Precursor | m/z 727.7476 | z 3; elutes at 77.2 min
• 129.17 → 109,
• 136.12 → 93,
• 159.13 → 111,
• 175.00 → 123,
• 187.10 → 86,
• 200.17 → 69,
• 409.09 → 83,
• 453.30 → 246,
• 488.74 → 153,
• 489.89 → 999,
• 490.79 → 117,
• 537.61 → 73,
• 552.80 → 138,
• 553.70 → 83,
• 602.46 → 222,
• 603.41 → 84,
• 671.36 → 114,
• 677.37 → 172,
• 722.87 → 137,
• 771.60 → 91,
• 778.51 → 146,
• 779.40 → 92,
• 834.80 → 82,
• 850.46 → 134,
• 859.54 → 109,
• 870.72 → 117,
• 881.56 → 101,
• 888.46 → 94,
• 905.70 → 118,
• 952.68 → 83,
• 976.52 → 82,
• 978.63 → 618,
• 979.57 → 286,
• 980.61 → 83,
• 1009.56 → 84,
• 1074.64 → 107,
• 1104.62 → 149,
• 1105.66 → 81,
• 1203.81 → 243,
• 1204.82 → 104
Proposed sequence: RPPPWSLAAQVPPLPTLQGR, probability 0.90
Modified residues: none; Elemental formula: C101H161N29O25; Error: -0.4 ppm; From protein: Mitochondrial nucleoid-associated protein 1 (Mtnap1, Q6PIX9); Organism: Mus musculus; Neutral mass: 2180.221 Da; Stretches of unproven order: R1-A8, P13-L14, P15-G19
Peaks accounted for: 489.89 (y9++) | 978.63 (y9) | 979.57 (y9 13C) | 453.30 (b8++) | 1203.81 (b11) | 602.46 (b11++) | 488.74 (b9++) | 1104.62 (b10) | 552.80 (b10++) | 175.00 (y1) | 905.70 (b8) | 671.36 (y6) | 159.13 (immonium W) | 129.17 (a1) | 1204.82 (b11 13C) | 881.56 (y8) | 888.46 (b8-NH3) | 976.52 (b9) | 1105.66 (b10 13C)

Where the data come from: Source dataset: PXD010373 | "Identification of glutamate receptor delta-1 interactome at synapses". Source species: Mus musculus. Sample conditions: strain: Swiss; material: brain synaptic membrane fraction; time: postnatal day 15; extract: immunoprecipitation, on-bead tryptic digest. The protease used was trypsin. Mass spectrometer Orbitrap Fusion Lumos, fragmentation HCD. Fragment tolerance: 0.5 m/z.